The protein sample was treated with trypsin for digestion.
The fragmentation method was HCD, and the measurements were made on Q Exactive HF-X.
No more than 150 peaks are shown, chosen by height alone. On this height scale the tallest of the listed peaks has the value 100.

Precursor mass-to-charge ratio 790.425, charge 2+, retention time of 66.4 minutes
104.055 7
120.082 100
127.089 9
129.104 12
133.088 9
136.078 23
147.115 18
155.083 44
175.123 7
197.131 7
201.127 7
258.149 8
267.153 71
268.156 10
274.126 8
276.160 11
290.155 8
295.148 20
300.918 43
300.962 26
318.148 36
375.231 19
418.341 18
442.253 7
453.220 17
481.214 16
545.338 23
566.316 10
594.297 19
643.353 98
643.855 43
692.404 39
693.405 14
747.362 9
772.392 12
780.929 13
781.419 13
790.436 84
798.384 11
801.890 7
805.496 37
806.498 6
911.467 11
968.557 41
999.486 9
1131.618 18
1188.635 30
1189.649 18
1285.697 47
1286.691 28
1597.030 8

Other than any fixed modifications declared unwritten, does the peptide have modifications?
No reportable modification.

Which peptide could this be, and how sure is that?
FFPGYYLFGIVEK
Reliability: 99%

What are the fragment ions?
imm F = 120.082, internal PG-CO = 127.089, y_1-H2O = 129.104, imm Y = 136.078, y_1 = 147.115, internal PG = 155.083, y_2-H2O = 258.149, a_2 = 267.153, a_2 M+1 = 268.156, y_2 = 276.160, b_2 = 295.148, internal PGY = 318.148, y_3 = 375.231, internal PGYY = 481.214, y_5 = 545.338, y_9²⁺ = 566.316, internal PGYYL = 594.297, y_11²⁺ = 643.353, y_11²⁺ M+1 = 643.855, y_6 = 692.404, y_6 M+1 = 693.405, precursor-H2O²⁺ = 781.419, y_7 = 805.496, y_7 M+1 = 806.498, y_8 = 968.557, y_9 = 1131.618, y_10 = 1188.635, y_10 M+1 = 1189.649, y_11 = 1285.697, y_11 M+1 = 1286.691

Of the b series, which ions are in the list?
b2.

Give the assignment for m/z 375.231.
The m/z 375.231 peak is y_3, meaning the last 3 residues (VEK), charge 1+.